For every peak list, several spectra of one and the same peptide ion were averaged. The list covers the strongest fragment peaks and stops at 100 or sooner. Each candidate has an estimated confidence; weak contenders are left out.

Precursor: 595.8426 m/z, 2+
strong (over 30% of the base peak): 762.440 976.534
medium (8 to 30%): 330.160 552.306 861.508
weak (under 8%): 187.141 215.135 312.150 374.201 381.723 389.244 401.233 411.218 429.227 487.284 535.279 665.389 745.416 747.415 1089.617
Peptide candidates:
1. TLDVPIYITR [0.99]
Modified residues: none
Matched intensity: 99%
Bonds covered: 7 of 9
Annotation:
m/z 762.440: y6+
m/z 976.534: y8+
m/z 330.160: b3+
m/z 861.508: y7+
m/z 552.306: y4+
m/z 665.389: y5+
m/z 401.233: a4+
m/z 187.141: a2+
m/z 429.227: b4+
m/z 745.416: y6-NH3+
m/z 381.723: y6++
m/z 215.135: b2+
m/z 374.201: internal PIY
m/z 312.150: b3-H2O+
m/z 389.244: y3+
m/z 535.279: y4-NH3+
m/z 487.284: internal PIYI
m/z 1089.617: y9+
m/z 411.218: b4-H2O+

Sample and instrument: The sample is from Zea mays. The peptide ions were fragmented by CID.